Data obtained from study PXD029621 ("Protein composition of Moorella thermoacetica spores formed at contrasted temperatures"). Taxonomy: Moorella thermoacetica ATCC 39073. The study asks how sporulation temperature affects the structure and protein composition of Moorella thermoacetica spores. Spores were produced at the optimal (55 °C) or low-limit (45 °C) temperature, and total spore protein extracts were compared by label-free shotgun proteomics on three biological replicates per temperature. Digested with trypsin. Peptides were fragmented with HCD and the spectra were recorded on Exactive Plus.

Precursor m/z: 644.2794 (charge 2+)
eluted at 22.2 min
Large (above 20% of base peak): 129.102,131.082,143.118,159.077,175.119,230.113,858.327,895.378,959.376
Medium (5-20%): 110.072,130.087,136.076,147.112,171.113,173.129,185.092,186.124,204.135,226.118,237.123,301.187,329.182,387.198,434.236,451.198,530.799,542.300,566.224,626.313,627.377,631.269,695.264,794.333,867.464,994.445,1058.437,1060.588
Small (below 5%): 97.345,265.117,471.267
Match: SAAVTYEDM[Oxidation]ER
Match confidence: 0.99
Modified residues: oxidation on M9; Molecular formula: C52H82N14O22S; Monoisotopic mass: 1286.5449 Da; Mass error: -0.5 ppm; Intensity explained: 72%; Order taken from the database: S1-A2, M9-E10
Ion assignments: 230.113 -> b(3); 959.376 -> y(7); 159.077 -> b(2); 895.378 -> y(7)-CH4SO; 175.119 -> y(1); 858.327 -> y(6); 143.118 -> internal-AV-CO; 131.082 -> a(2); 695.264 -> y(5); 794.333 -> y(6)-CH4SO; 301.187 -> a(4); 1058.437 -> y(8); 136.076 -> immonium Y; 171.113 -> internal-AV; 566.224 -> y(4); 994.445 -> y(8)-CH4SO; 237.123 -> internal-TY-CO; 451.198 -> y(3); 631.269 -> y(5)-CH4SO; 329.182 -> b(4); 387.198 -> y(3)-CH4SO; 265.117 -> internal-TY